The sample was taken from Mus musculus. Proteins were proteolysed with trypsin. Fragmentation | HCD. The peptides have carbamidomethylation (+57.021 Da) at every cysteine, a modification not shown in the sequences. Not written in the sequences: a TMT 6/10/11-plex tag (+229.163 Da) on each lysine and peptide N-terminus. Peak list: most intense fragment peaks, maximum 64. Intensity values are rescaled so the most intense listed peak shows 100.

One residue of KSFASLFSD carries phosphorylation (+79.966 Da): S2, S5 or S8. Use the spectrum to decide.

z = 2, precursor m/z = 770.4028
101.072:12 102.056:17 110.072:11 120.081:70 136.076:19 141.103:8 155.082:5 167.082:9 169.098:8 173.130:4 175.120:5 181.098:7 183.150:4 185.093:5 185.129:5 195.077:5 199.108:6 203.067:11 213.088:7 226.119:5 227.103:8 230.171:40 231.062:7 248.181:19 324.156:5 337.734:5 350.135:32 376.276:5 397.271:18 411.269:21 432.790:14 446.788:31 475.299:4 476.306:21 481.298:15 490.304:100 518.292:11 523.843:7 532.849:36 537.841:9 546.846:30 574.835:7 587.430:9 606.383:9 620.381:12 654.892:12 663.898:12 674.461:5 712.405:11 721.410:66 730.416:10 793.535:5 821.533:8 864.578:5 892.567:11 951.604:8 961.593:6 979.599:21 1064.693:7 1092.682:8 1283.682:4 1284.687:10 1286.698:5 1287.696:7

The observation of b5++ at 490.304, b6++ at 546.846 and b5+ at 979.599 is consistent with S8 and inconsistent with S5. Fits S8, not S2: b4++ at 446.788, b5++ at 490.304 and b6++ at 546.846. The location is S8: KSFASLFS[Phospho]D.

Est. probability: 99%
Marked peaks: 587.430 is b1+ +K | 674.461 is b2+ +S | 821.533 is b3+ +F | 892.567 is b4+ +A | 446.788 is b4++ | 979.599 is b5+ +S | 490.304 is b5++ | 1092.682 is b6+ +L | 546.846 is b6++ | 620.381 is b7++ +F | 203.067 is y2-H3PO4+ | 350.135 is y3-H3PO4+ | 961.593 is b5-H2O+ | 481.298 is b5-H2O++ | 537.841 is b6-H2O++ | 654.892 is b8-H3PO4++ | 793.535 is a3+ | 864.578 is a4+ | 951.604 is a5+ | 1064.693 is a6+ | 721.410 is p-H3PO4++ | 120.081 is imm. F | 230.171 is whole tag